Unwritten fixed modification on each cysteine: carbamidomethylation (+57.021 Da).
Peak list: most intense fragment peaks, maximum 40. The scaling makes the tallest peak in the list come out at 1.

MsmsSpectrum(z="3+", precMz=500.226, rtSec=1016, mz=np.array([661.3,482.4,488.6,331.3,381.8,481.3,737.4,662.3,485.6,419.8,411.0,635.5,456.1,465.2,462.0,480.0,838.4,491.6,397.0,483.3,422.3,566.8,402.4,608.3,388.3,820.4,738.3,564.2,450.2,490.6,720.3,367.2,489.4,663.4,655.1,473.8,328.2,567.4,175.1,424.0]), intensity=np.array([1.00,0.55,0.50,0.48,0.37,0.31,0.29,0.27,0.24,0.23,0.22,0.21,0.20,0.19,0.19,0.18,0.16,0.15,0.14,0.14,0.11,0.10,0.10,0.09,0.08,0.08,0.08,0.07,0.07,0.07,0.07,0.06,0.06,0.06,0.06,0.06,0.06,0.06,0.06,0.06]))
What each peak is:
661.3,y6
331.3,y6²⁺
381.8,y7²⁺
737.4,b6
662.3,y6 iso1
419.8,b7²⁺
635.5,y11²⁺
456.1,b12³⁺ or y12-H2O³⁺
465.2,y4
462.0,y12³⁺
838.4,b7
566.8,y10²⁺
608.3,b5
820.4,b7-H2O
738.3,b6 iso1
564.2,y5
720.3,b6-NH3
367.2,b3
655.1,b11²⁺
328.2,y3
424.0,y11³⁺
Proposed peptide: DNHIQETPVHHGD
Certainty: 0.99
Other candidates: n/a
Chemical formula: C62H91N21O23 | Intensity explained: 58% | Bonds covered: 10 of 12 | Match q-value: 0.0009 | Source protein: Lipoprotein LpqN (lpqN, O53780) | Protein positions: 67-79 | Precursor neutral mass: 1497.656 Da | Order taken from the database: I4-Q5, G12-D13

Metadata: Taxonomy: Mycobacterium tuberculosis variant bovis BCG. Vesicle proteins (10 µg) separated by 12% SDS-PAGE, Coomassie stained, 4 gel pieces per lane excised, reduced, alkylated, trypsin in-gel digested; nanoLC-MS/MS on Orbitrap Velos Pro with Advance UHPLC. Experimental condition: strain: BCG; material: membrane vesicles; extract: SDS-PAGE in-gel tryptic digest. The digestion used trypsin. Acquired on LTQ Orbitrap Velos Pro. MS2 resolution: low (0.5 m/z tolerance).